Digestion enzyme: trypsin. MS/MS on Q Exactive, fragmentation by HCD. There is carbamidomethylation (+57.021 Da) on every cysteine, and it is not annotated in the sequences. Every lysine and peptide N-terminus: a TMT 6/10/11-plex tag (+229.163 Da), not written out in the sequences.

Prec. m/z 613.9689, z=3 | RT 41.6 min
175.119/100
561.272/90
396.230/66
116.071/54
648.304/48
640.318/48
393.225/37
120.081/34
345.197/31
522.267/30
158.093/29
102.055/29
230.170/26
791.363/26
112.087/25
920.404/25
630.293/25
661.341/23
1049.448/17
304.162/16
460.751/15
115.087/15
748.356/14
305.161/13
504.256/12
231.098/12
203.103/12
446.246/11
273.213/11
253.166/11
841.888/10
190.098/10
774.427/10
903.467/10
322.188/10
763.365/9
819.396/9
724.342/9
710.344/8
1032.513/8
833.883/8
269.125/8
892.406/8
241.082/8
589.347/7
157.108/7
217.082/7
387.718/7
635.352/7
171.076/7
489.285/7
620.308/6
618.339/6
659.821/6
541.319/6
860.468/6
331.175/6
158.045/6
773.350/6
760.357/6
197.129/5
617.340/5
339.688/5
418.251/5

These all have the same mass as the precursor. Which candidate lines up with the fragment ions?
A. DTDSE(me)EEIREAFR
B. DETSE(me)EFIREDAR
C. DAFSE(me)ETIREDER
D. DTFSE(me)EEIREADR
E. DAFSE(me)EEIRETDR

The answer is A, DTDSE(me)EEIREAFR. Matched b and y fragment ions: 18 for A, 3 for B, 4 for C, 4 for D and 3 for E.

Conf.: fairly high
Annotated peaks: 102.055 imm. E, 112.087 imm. R-NH3, 120.081 imm. F, 157.108 y1-H2O, 158.093 y1-NH3, 175.119 y1, 203.103 int SE(me)-CO, 217.082 int TD, 230.170 cleaved tag, 231.098 int SE(me), 305.161 y2-NH3, 322.188 y2, 331.175 y5-NH3 2+, 339.688 y5 2+, 345.197 b1, 387.718 y6-NH3 2+, 393.225 y3, 396.230 y6 2+, 418.251 a2, 446.246 b2, 460.751 y7 2+, 504.256 y4-H2O, 522.267 y4, 561.272 b3, 620.308 a4, 630.293 b4-H2O, 640.318 y10 2+, 648.304 b4, 659.821 b9 2+, 661.341 y5-NH3, 724.342 b10 2+, 748.356 y12 2+, 763.365 a5, 773.350 b5-H2O, 774.427 y6-NH3, 791.363 b5, 892.406 a6, 903.467 y7-NH3, 920.404 b6, 1032.513 y8-NH3, 1049.448 b7